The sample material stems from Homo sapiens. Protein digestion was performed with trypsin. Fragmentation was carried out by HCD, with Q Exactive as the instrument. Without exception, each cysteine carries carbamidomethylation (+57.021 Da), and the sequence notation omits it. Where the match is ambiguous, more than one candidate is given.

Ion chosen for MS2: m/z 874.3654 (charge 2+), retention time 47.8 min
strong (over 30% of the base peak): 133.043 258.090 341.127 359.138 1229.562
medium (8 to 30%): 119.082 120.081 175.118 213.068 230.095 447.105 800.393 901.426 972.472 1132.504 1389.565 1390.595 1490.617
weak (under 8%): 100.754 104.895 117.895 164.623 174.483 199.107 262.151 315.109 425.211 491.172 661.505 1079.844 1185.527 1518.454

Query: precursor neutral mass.
Applying (m/z − 1.00728) × 2 yields 1746.716 Da.

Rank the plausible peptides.
CPTCPCATFVEYSR
Reliability: very strong

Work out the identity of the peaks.
immonium F at 120.081, a1 at 133.043, y1 at 175.118, PT internal at 199.107, a2 at 230.095, b2 at 258.090, y2 at 262.151, b3-H2O at 341.127, b3 at 359.138, y3 at 425.211, y6 at 800.393, y7 at 901.426, y8 at 972.472, y9 at 1132.504, y10 at 1229.562, y11 at 1389.565, y12 at 1490.617

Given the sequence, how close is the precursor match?
m/z (calc) = 874.3655; error = -0.1 ppm.

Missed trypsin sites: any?
No.